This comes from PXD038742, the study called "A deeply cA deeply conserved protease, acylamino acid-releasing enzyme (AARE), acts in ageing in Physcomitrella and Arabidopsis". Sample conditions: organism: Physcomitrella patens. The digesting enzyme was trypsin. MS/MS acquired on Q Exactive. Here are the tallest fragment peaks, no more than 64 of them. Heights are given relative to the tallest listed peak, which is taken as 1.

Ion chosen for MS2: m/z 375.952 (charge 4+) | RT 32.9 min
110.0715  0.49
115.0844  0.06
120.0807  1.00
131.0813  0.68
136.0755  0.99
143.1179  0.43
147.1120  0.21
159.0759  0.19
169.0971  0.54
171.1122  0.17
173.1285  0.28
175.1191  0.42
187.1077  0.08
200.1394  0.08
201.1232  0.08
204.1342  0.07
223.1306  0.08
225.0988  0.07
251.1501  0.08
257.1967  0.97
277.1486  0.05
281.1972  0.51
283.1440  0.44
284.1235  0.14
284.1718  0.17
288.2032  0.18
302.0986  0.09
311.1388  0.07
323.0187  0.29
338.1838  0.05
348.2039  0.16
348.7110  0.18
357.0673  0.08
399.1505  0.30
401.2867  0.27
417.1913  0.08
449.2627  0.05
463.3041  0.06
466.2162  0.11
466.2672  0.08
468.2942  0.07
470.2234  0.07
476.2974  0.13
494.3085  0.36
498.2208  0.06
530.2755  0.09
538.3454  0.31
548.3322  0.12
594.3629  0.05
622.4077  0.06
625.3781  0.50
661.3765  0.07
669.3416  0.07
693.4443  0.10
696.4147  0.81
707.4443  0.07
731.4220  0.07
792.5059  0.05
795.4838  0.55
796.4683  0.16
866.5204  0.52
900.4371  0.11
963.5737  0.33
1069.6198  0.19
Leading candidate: FYPADDVAKPLHK (99%)
Modifications: none | Cleavages seen: 7 of 12 | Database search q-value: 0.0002
Ions assigned: 110.07 immonium H; 120.08 immonium F; 136.08 immonium Y; 147.11 y1; 283.14 a2; 284.12 PAD internal; 284.17 y2; 302.10 ADD internal; 311.14 b2; 348.20 PLH internal; 399.15 PADD internal; 476.30 y4-H2O; 494.31 y4; 498.22 PADDV internal; 622.41 y5; 669.34 b12-NH3++; 693.44 y6; 792.51 y7